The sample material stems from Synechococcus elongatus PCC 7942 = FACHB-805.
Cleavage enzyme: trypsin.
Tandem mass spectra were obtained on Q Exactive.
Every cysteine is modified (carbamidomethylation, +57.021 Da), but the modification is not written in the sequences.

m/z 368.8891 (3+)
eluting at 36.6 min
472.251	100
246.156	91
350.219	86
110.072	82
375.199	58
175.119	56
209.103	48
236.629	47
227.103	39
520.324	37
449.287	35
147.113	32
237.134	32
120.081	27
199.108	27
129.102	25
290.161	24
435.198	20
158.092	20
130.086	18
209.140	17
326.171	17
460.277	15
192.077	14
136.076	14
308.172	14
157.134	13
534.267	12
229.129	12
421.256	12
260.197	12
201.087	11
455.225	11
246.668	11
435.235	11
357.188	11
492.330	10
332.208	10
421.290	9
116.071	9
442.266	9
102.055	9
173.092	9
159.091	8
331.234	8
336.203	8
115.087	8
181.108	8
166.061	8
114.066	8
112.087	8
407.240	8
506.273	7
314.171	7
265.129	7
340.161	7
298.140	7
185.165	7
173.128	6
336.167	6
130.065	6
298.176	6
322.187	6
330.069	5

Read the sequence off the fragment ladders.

For the precursor at m/z 368.8891 in charge state 3+, the neutral mass is 1103.645 Da.

The y-ion series, read from the C-terminus, with a start of 19.018 (water plus a proton):
y1 175.119: +156.101 = R
y2 246.156: +71.037 = A
y3 375.199: +129.043 = E
y4 472.251: +97.052 = P
The last y ion falls 632.40 short of MH+, which corresponds to a stretch that the mass alone does not identify

Here is the b series, read from the N-terminus and starting from a proton (1.007):
b? 350.219: +349.212 = a stretch that the mass alone does not identify
b? 449.287: +99.068 = V
b? 520.324: +71.037 = A

Given the precursor mass, the b ion at 520.324 and the y ion at 472.251 break bonds that are 113.09 apart: L/I

Result: <349.212>VALPEAR, incomplete where a mass is shown. Leu and Ile weigh the same, so both are written L.

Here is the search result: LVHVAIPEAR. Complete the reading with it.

349.212 = LVH (calculated 349.211)
Whole peptide: calculated 1103.645 Da, measured 1103.645.

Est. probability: 0.99
Annotation:
* 102.06 = E immonium
* 110.07 = H immonium
* 112.09 = R-NH3 immonium
* 158.09 = y1-NH3
* 173.09 = int. EA-CO
* 175.12 = y1
* 185.17 = a2
* 199.11 = int. PE-CO
* 201.09 = int. EA
* 209.14 = int. VH-CO
* 227.10 = int. PE
* 229.13 = y2-NH3
* 236.63 = y4++
* 237.13 = int. VH
* 246.16 = y2
* 298.14 = int. PEA
* 308.17 = int. HVA
* 332.21 = b3-H2O
* 336.20 = int. VHV
* 350.22 = b3
* 357.19 = y3-H2O
* 375.20 = y3
* 407.24 = int. VHVA
* 421.26 = int. HVAI
* 421.29 = a4
* 449.29 = b4
* 455.23 = y4-NH3
* 472.25 = y4
* 492.33 = a5
* 520.32 = b5